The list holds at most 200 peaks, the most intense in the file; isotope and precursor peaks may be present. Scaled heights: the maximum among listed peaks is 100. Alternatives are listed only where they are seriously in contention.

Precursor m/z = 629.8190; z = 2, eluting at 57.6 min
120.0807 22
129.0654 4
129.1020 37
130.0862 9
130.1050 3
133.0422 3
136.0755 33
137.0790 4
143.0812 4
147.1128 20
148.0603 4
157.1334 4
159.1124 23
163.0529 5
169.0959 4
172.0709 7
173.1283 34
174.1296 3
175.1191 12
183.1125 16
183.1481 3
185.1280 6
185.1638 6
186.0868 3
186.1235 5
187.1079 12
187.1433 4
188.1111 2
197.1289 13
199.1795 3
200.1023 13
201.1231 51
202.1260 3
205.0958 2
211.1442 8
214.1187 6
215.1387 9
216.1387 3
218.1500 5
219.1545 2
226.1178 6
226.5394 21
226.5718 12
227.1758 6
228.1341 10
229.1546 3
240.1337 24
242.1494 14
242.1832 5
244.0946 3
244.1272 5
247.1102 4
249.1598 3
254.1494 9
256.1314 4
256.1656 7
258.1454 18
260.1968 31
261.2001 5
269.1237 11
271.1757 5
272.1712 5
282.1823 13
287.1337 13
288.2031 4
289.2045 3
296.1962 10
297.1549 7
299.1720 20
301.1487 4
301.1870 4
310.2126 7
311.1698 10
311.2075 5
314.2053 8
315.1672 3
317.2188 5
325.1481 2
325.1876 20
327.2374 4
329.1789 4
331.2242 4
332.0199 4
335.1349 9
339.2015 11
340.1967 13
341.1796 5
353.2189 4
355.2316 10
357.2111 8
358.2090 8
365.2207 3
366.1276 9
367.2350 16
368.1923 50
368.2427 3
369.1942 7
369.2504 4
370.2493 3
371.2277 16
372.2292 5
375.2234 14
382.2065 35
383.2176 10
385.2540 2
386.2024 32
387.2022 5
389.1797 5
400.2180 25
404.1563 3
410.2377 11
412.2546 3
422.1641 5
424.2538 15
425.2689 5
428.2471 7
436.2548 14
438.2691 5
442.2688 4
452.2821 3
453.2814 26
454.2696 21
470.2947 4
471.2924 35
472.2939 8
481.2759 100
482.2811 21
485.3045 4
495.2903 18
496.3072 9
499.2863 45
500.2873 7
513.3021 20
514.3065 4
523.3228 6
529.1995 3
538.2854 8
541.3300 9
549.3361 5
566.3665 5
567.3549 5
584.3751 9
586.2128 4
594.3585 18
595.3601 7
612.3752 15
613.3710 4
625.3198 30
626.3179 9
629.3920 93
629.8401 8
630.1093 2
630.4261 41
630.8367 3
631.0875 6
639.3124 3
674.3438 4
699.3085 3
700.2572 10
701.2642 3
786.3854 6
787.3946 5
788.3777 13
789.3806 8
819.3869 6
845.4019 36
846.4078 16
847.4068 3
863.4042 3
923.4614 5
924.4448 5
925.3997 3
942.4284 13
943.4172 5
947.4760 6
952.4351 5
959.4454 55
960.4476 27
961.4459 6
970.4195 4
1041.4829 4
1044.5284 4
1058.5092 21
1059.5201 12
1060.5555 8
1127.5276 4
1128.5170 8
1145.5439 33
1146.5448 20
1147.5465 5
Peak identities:
129.1020,y1-H2O
130.0862,y1-NH3
130.1050,y1-H2O isotope
136.0755,Y immonium
137.0790,Y immonium isotope
147.1128,y1
173.1283,a2
174.1296,a2 isotope
183.1125,b2-H2O
201.1231,b2
202.1260,b2 isotope
260.1968,y2
261.2001,y2 isotope
282.1823,b3-H2O
301.1487,internal SVN
335.1349,internal NGY
357.2111,y3-H2O
366.1276,internal SYD
375.2234,y3
422.1641,internal NGYS
538.2854,y4
625.3198,y5
626.3179,y5 isotope
788.3777,y6
789.3806,y6 isotope
845.4019,y7
846.4078,y7 isotope
847.4068,y7 2nd isotope
942.4284,y8-NH3
959.4454,y8
960.4476,y8 isotope
961.4459,y8 2nd isotope
1041.4829,y9-NH3
1058.5092,y9
1059.5201,y9 isotope
1127.5276,y10-H2O
1128.5170,y10-NH3
1145.5439,y10
1146.5448,y10 isotope
1147.5465,y10 2nd isotope
Top hit: ISVNGYSYDIK
Estimated probability: 0.99
Competing matches: n/a
Modifications: none
Monoisotopic mass: 1257.6241 Da
Matched intensity: 30%
Backbone bonds with an ion: 10 of 10
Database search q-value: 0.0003
From protein: Periplasmic serine protease, Do/DeqQ family (Ferpe_1289, H9UCX6)
Location: 412-422
Observed mass: 1257.623 Da
Residues whose order the peaks leave open: none

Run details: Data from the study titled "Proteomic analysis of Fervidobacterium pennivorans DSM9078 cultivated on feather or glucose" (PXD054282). The sample material stems from Fervidobacterium pennivorans DSM 9078. Recorded for this sample: strain: DSM 9078; genome: CP003260. Protease used: trypsin. For these measurements the instrument was Orbitrap Exploris 480.